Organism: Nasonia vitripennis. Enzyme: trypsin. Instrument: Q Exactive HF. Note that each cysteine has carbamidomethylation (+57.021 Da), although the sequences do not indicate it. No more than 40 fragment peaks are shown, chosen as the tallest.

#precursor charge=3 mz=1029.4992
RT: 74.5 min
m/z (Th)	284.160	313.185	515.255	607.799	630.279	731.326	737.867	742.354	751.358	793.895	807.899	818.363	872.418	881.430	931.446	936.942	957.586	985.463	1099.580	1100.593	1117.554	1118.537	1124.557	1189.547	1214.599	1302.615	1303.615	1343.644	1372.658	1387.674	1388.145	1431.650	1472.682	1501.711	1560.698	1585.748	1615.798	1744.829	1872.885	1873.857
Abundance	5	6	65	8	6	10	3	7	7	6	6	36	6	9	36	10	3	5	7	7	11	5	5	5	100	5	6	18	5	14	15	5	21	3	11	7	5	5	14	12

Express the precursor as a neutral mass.
Taking the proton mass 1.00728 off the m/z and then multiplying by 3 gives 3085.476 Da.

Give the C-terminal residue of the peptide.
It is arginine (R).

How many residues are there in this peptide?
Peptide length = 27 residues.

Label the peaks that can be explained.
internal PSV (284.16), b3 (313.19), y4 (515.26), y11^2 (607.80), y5 (630.28), y6 (731.33), b13-18^2 (742.35), b13^2 (751.36), b14^2 (807.90), y7 (818.36), b15^2 (872.42), b8 (881.43), y8 (931.45), b16^2 (936.94), b17^2 (985.46), y10 (1117.55), b10 (1124.56), y11 (1214.60), y12 (1343.64), b12 (1372.66), y24^2 (1387.67), y13 (1472.68), b13 (1501.71), y14 (1585.75), b16 (1872.89)

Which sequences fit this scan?
[+42.0106]-AAKPENLDKDFTEIEEPSVLSTDPNER [0.99]